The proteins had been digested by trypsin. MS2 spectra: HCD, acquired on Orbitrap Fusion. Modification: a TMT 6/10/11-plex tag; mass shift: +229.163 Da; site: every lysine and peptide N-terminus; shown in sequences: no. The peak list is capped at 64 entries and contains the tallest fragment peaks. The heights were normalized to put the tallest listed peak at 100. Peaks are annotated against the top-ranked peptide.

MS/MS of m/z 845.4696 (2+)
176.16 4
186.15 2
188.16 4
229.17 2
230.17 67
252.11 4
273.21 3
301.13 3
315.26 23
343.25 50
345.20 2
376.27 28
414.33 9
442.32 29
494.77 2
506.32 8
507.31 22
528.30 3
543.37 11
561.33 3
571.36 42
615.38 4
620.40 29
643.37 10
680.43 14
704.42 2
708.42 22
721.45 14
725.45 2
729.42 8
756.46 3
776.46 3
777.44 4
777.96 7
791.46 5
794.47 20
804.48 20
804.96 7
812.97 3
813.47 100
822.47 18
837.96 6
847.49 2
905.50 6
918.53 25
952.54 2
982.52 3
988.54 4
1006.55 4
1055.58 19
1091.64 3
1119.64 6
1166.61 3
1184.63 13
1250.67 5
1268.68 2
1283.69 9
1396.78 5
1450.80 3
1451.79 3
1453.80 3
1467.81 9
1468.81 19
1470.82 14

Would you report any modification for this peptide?
Yes, the peptide bears oxidation on M6.

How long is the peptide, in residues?
Number of residues: 10.

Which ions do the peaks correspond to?
230.17: cleaved tag, 315.26: a1, 343.25: b1, 376.27: y1, 414.33: a2, 442.32: b2, 507.31: y2, 543.37: a3, 571.36: b3, 620.40: y3, 680.43: a4, 704.42: y4-NH3, 708.42: b4, 721.45: y4, 794.47: a5, 804.48: y5-CH4SO, 813.47: p-CH4SO++, 822.47: b5, 905.50: b6-CH4SO, 918.53: y6-CH4SO, 982.52: y6, 1006.55: b7-CH4SO, 1055.58: y7-CH4SO, 1119.64: b8-CH4SO, 1166.61: b8-NH3, 1184.63: y8-CH4SO, 1250.67: b9-CH4SO, 1283.69: y9-CH4SO

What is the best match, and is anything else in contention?
LVEHNM(ox)TLMK (prob. 90%)